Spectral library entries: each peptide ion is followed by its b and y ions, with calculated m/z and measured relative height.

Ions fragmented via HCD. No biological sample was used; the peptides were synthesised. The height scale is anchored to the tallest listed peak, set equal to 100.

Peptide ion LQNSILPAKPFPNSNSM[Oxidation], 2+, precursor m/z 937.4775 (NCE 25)
-----
  166.053(6) [y1]
  242.150(30) [b2]
  253.085(16) [y2]
  356.193(14) [b3]
  367.128(5) [y3]
  443.225(23) [b4]
  454.160(6) [y4]
  556.309(31) [b5]
  568.203(1) [y5]
  603.285(3) [y11²⁺]
  659.827(2) [y12²⁺]
  665.256(37) [y6]
  669.393(24) [b6]
  812.324(1) [y7]
  816.906(2) [y15²⁺]
  837.483(4) [b8]
  854.954(3) [b16²⁺]
  880.935(1) [y16²⁺]
  909.377(19) [y8]
  965.578(2) [b9]
  1037.472(9) [y9]
  1108.509(3) [y10]
  1205.562(100) [y11]
  1209.699(13) [b11]
  1318.646(33) [y12]
  1420.795(2) [b13]
  1431.730(5) [y13]
  1507.827(1) [b14]
  1518.762(3) [y14]
  1621.870(2) [b15]
  1632.805(5) [y15]
-----

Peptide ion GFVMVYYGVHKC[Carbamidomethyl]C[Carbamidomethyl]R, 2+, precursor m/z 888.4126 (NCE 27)
-----
  304.166(66) [b3]
  435.206(24) [b4]
  495.180(20) [y3]
  534.274(29) [b5]
  621.779(71) [y9²⁺]
  671.313(18) [y10²⁺]
  736.833(51) [y11²⁺]
  760.334(20) [y5]
  786.368(23) [y12²⁺]
  916.424(97) [y7]
  1079.487(53) [y8]
  1242.551(100) [y9]
  1341.619(19) [y10]
  1472.660(18) [y11]
-----

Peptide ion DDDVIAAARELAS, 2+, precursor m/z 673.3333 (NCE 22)
-----
  106.050(5) [y1]
  177.087(29) [y2]
  231.061(7) [b2]
  290.171(3) [y3]
  346.088(71) [b3]
  419.214(3) [y4]
  445.157(100) [b4]
  451.259(3) [y9²⁺]
  464.230(5) [b9²⁺]
  528.751(31) [b10²⁺]
  558.241(42) [b5]
  575.315(17) [y5]
  585.293(34) [b11²⁺]
  620.812(31) [b12²⁺]
  629.278(23) [b6]
  646.352(35) [y6]
  700.315(14) [b7]
  717.389(44) [y7]
  771.352(6) [b8]
  788.426(95) [y8]
  901.510(66) [y9]
  927.453(7) [b9]
  1000.579(4) [y10]
  1056.496(33) [b10]
  1115.605(1) [y11]
  1169.580(30) [b11]
  1240.617(4) [b12]
-----

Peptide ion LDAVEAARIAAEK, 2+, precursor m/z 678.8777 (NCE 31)
-----
  147.113(38) [y1]
  229.118(85) [b2]
  276.155(21) [y2]
  300.155(93) [b3]
  347.193(22) [y3]
  399.224(13) [b4]
  413.725(3) [b8²⁺]
  415.248(2) [y8²⁺]
  418.230(12) [y4]
  470.267(4) [b9²⁺]
  479.769(10) [y9²⁺]
  505.785(4) [b10²⁺]
  528.266(5) [b5]
  529.304(21) [y10²⁺]
  531.314(5) [y5]
  541.304(4) [b11²⁺]
  564.822(100) [y11²⁺]
  599.304(3) [b6]
  605.825(2) [b12²⁺]
  622.336(39) [y12²⁺]
  687.415(8) [y6]
  758.452(22) [y7]
  826.442(8) [b8]
  829.489(44) [y8]
  939.526(6) [b9]
  958.532(75) [y9]
  1010.563(16) [b10]
  1057.600(22) [y10]
  1081.600(23) [b11]
  1128.637(16) [y11]
  1210.643(30) [b12]
  1243.664(10) [y12]
-----